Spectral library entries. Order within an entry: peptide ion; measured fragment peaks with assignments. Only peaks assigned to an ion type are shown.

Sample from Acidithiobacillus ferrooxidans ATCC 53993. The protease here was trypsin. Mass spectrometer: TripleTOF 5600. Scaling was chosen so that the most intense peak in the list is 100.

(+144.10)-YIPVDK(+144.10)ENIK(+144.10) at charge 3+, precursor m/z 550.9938
136.078 -- 14 "immonium Y" | 280.181 -- 18 "a1" | 291.215 -- 40 "y1" | 308.174 -- 46 "b1" | 404.297 -- 21 "y2" | 421.250 -- 20 "b2"
460.289 -- 29 "y5++" | 518.319 -- 21 "b3" | 584.351 -- 12 "int(PVDK(+144.10))" | 629.379 -- 12 "y4-H2O" | 631.314 -- 15 "int(DK(+144.10)EN)" | 647.385 -- 18 "y4"
672.383 -- 9 "b9-NH3++" | 919.578 -- 10 "y5" | 1034.601 -- 12 "y6" | 1133.648 -- 11 "b7" | 1230.712 -- 100 "y8"
Assignment confidence: confident

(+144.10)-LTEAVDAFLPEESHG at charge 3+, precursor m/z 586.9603
110.072 -- 35 "immonium H" | 120.081 -- 56 "immonium F" | 145.109 -- 19 "cleaved tag" | 213.098 -- 27 "y2" | 225.098 -- 12 "int(SH)" | 227.100 -- 15 "int(PE)"
230.199 -- 8 "a1" | 258.190 -- 23 "b1" | 300.127 -- 28 "y3" | 359.237 -- 9 "b2" | 429.176 -- 20 "y4" | 460.292 -- 13 "a3"
470.273 -- 14 "b3-H2O" | 488.283 -- 67 "b3" | 540.211 -- 14 "y5-H2O" | 558.211 -- 9 "y5" | 559.318 -- 100 "b4" | 655.270 -- 57 "y6"
658.389 -- 39 "b5" | 773.413 -- 89 "b6" | 844.441 -- 43 "b7" | 991.533 -- 8 "b8"
Assignment confidence: confident

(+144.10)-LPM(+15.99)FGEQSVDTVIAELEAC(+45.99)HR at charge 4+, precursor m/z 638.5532
102.056 -- 9 "immonium E" | 110.072 -- 10 "immonium H" | 120.080 -- 37 "immonium F" | 145.109 -- 14 "cleaved tag" | 175.119 -- 13 "y1" | 217.081 -- 15 "int(DT)"
230.199 -- 9 "a1" | 245.094 -- 17 "int(PM(+15.99))" | 258.190 -- 23 "b1" | 287.063 -- 9 "int(C(+45.99)H)" | 298.141 -- 37 "int(VDT-H2O)" | 302.132 -- 8 "int(SVD)"
312.177 -- 11 "y2" | 314.171 -- 9 "int(IAE)" | 316.149 -- 14 "int(VDT)" | 355.247 -- 8 "b2" | 392.163 -- 13 "int(PM(+15.99)F)" | 403.183 -- 9 "int(SVDT)"
438.285 -- 18 "b3-CH4SO" | 449.185 -- 9 "int(PM(+15.99)FG)" | 461.170 -- 12 "y3" | 502.279 -- 72 "b3" | 532.205 -- 30 "y4" | 578.222 -- 14 "int(PM(+15.99)FGE)"
649.347 -- 19 "b4" | 661.255 -- 30 "y5" | 706.369 -- 31 "b5" | 771.411 -- 14 "b6-CH4SO" | 774.336 -- 40 "y6" | 835.420 -- 23 "b6"
885.365 -- 11 "y7-H2O" | 903.375 -- 37 "y7" | 957.405 -- 15 "y8-NH3" | 974.416 -- 100 "y8" | 1032.510 -- 13 "b8-H2O" | 1087.507 -- 76 "y9"
1186.571 -- 17 "y10" | 1287.615 -- 12 "y11" | 1402.667 -- 14 "y12"
Assignment confidence: confident

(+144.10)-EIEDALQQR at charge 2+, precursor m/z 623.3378
145.110 -- 10 "cleaved tag" | 246.159 -- 18 "a1" | 274.155 -- 38 "b1" | 286.150 -- 14 "y2-NH3" | 303.181 -- 5 "y2" | 387.238 -- 9 "b2"
414.217 -- 6 "y3-NH3" | 516.277 -- 16 "b3" | 544.326 -- 11 "y4" | 615.349 -- 79 "y5" | 631.304 -- 32 "b4" | 702.339 -- 36 "b5"
730.380 -- 30 "y6" | 815.415 -- 14 "b6" | 972.512 -- 73 "y8" | 1245.652 -- 100 "prec"
Assignment confidence: fairly confident

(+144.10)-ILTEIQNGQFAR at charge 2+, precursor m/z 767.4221
145.110 -- 29 "cleaved tag" | 175.118 -- 6 "y1" | 229.129 -- 2 "y2-NH3" | 230.199 -- 17 "a1" | 231.098 -- 3 "int(TE)" | 246.154 -- 3 "y2"
258.191 -- 26 "b1" | 344.182 -- 4 "int(LTE)" | 371.278 -- 12 "b2" | 376.195 -- 4 "y3-NH3" | 393.226 -- 4 "y3" | 454.311 -- 13 "b3-H2O"
457.259 -- 3 "int(LTEI)" | 472.326 -- 7 "b3" | 521.286 -- 3 "y4" | 578.300 -- 10 "y5" | 583.355 -- 9 "b4-H2O" | 601.362 -- 30 "b4"
675.315 -- 6 "y6-NH3" | 686.453 -- 3 "a5" | 692.340 -- 14 "y6" | 714.449 -- 10 "b5" | 803.374 -- 8 "y7-NH3" | 820.401 -- 34 "y7"
842.507 -- 6 "b6" | 916.460 -- 3 "y8-NH3" | 933.479 -- 46 "y8" | 1013.554 -- 3 "b8" | 1044.526 -- 7 "y9-H2O" | 1062.521 -- 37 "y9"
1141.624 -- 3 "b9" | 1145.557 -- 9 "y10-H2O" | 1163.575 -- 77 "y10" | 1258.650 -- 12 "y11-H2O" | 1276.665 -- 100 "y11" | 1533.840 -- 48 "prec"
Assignment confidence: confident

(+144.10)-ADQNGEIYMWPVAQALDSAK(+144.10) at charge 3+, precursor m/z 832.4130
136.076 -- 10 "immonium Y" | 159.092 -- 22 "immonium W" | 169.132 -- 13 "int(PV-CO)" | 197.128 -- 10 "int(PV)" | 268.162 -- 12 "int(PVA)" | 291.217 -- 26 "y1"
331.176 -- 12 "b2" | 396.223 -- 9 "int(PVAQ)" | 449.278 -- 29 "y3" | 459.238 -- 22 "b3" | 467.257 -- 7 "int(PVAQA)" | 564.305 -- 19 "y4"
573.277 -- 20 "b4" | 630.289 -- 18 "b5" | 677.391 -- 18 "y5" | 730.412 -- 7 "y6-H2O" | 731.344 -- 19 "a6" | 748.423 -- 18 "y6"
759.337 -- 100 "b6" | 844.420 -- 10 "a7" | 855.387 -- 12 "b7-NH3" | 859.460 -- 10 "y7-NH3" | 872.419 -- 66 "b7" | 876.481 -- 12 "y7"
947.511 -- 18 "y8" | 1007.482 -- 13 "a8" | 1018.457 -- 9 "b8-NH3" | 1035.488 -- 42 "b8" | 1143.633 -- 36 "y10" | 1166.539 -- 20 "b9"
Assignment confidence: confident